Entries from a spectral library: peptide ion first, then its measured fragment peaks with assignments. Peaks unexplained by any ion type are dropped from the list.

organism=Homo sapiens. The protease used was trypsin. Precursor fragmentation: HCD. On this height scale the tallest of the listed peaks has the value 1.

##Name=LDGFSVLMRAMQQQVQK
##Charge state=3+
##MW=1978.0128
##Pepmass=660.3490
MZ: 120.081, rel_int: 0.33, ann: imm(F)
MZ: 129.103, rel_int: 0.23, ann: y1-H2O
MZ: 130.087, rel_int: 0.08, ann: y1-NH3
MZ: 147.113, rel_int: 0.16, ann: y1
MZ: 201.124, rel_int: 0.45, ann: a2
MZ: 228.135, rel_int: 0.07, ann: internal QV
MZ: 229.119, rel_int: 0.56, ann: b2
MZ: 257.161, rel_int: 0.21, ann: y2-H2O
MZ: 258.145, rel_int: 0.30, ann: a3
MZ: 274.120, rel_int: 0.12, ann: internal GFS-H2O
MZ: 275.172, rel_int: 0.21, ann: y2
MZ: 286.141, rel_int: 0.34, ann: b3
MZ: 292.130, rel_int: 0.10, ann: internal GFS
MZ: 320.125, rel_int: 0.06, ann: internal DGF
MZ: 374.241, rel_int: 0.19, ann: y3
MZ: 502.300, rel_int: 0.08, ann: y4
MZ: 624.324, rel_int: 0.15, ann: y10++
MZ: 630.357, rel_int: 0.07, ann: y5
MZ: 680.865, rel_int: 0.44, ann: y11++
MZ: 730.398, rel_int: 0.32, ann: y12++
MZ: 758.412, rel_int: 0.05, ann: y6
MZ: 765.406, rel_int: 0.10, ann: y13-NH3++
MZ: 773.915, rel_int: 1.00, ann: y13++
MZ: 847.449, rel_int: 0.16, ann: y14++
MZ: 867.450, rel_int: 0.10, ann: y15-NH3++
MZ: 875.960, rel_int: 0.96, ann: y15++
MZ: 889.450, rel_int: 0.05, ann: y7
MZ: 924.476, rel_int: 0.08, ann: y16-H2O++
MZ: 924.966, rel_int: 0.09, ann: y16-NH3++
MZ: 933.474, rel_int: 0.78, ann: y16++
MZ: 960.494, rel_int: 0.08, ann: y8
Assignment confidence: very high, 99%